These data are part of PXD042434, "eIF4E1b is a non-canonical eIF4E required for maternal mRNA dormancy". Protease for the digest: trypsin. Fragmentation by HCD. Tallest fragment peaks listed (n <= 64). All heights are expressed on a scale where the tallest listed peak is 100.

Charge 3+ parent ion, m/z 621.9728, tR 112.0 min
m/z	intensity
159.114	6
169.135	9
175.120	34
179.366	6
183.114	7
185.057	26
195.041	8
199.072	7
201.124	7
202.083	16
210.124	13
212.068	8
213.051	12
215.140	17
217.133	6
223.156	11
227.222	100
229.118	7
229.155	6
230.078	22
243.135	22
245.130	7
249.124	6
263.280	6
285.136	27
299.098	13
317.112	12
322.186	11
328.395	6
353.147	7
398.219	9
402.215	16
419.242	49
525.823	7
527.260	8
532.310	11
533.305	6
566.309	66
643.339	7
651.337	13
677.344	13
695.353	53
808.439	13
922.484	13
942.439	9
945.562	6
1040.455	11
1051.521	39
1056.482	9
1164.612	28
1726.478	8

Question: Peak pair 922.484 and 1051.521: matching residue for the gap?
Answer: Gap: 129.037 | Match: glutamate (E) | Residue mass: 129.043

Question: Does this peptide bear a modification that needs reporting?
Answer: None to report.

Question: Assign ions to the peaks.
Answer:
y4	566.309
y5	695.353
y3	419.242
y8	1051.521
y1	175.120
y9	1164.612
internal FH	285.136
b2	230.078
internal IE	243.135
internal IE-CO	215.140
y3-NH3	402.215
a2	202.083
b3-H2O	299.098
y10^2	651.337
y6	808.439
y3^2	210.124
y7	922.484
y5-H2O	677.344
b3	317.112
b2-NH3	213.051
y2	322.186
internal FHI	398.219
b8	942.439
b9	1056.482
internal FHIE	527.260
b2-H2O	212.068
internal FP	245.130
internal FP-CO	217.133

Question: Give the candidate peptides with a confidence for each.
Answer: DNSVFHIENLEFPFR
P(correct): 99%
Other contenders: none close

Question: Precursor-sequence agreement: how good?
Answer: Using the theoretical m/z of 621.9723, one obtains an error of +0.8 ppm.

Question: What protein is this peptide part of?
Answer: mRNA-capping enzyme (rngtt, Q6NY98), residues 320 to 334.

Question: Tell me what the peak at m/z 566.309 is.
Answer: m/z 566.309 is y4: the last 4 residues (FPFR), charge 1+.

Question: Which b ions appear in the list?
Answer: b2, b3, b8 and b9.